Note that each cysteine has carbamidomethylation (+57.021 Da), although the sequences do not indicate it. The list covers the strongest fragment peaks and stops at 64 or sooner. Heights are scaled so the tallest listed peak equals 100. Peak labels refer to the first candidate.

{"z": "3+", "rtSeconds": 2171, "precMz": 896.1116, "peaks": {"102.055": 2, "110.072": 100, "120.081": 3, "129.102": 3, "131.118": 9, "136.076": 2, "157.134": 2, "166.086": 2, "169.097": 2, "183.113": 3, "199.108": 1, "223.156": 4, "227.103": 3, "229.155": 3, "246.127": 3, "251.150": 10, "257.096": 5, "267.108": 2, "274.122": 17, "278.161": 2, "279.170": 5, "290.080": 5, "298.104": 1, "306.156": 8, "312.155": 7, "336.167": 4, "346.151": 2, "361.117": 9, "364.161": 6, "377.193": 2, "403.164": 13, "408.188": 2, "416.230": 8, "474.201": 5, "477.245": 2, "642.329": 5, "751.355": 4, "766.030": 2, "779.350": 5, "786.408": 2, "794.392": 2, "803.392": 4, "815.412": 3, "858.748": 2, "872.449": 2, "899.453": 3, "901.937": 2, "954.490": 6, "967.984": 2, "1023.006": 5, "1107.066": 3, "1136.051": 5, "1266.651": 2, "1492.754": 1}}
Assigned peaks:
110.07  imm(H)
274.12  b2
403.16  b3
251.15  HL internal
361.12  CEA internal
306.16  PAH internal
416.23  y3
364.16  PEH internal
954.49  y16(2+)
1136.05  b20(2+)
1023.01  b18(2+)
642.33  y5
279.17  y2
779.35  b7
290.08  CE internal
474.20  b4
751.36  a7
223.16  HL-CO internal
246.13  a2
1107.07  y19(2+)
227.10  EP internal
120.08  imm(F)
377.19  APAH internal
477.25  PEHL internal
267.11  EH internal
166.09  y1
102.06  imm(E)
901.94  b16(2+)
346.15  PEH-H2O internal
169.10  AP internal
199.11  EP-CO internal
Candidates, best first:
* ICEAPAHPAAQRPQFQIEPEHLF (90%)
PTMs: only the fixed ones
Mass error: +0.3 ppm
Intensity explained: 79%
Cleavages seen: 9 of 22
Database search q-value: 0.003
From protein: Ig-like domain-containing protein (A0A1I8I158)
Residues: 163-185
Organism: Macrostomum lignano
Stretches of unproven order: I1-C2, P5-H7, P8-Q16, I17-E18, P19-E20

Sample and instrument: The biological material was derived from Macrostomum lignano. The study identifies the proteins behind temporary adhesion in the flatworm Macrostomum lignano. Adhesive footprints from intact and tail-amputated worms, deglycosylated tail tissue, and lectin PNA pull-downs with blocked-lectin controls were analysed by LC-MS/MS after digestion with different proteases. Experimental condition: strain: DV1; material: adhesive footprints. Protein cleavage by chymotrypsin. Instrument used: Q Exactive. Fragmentation used: HCD.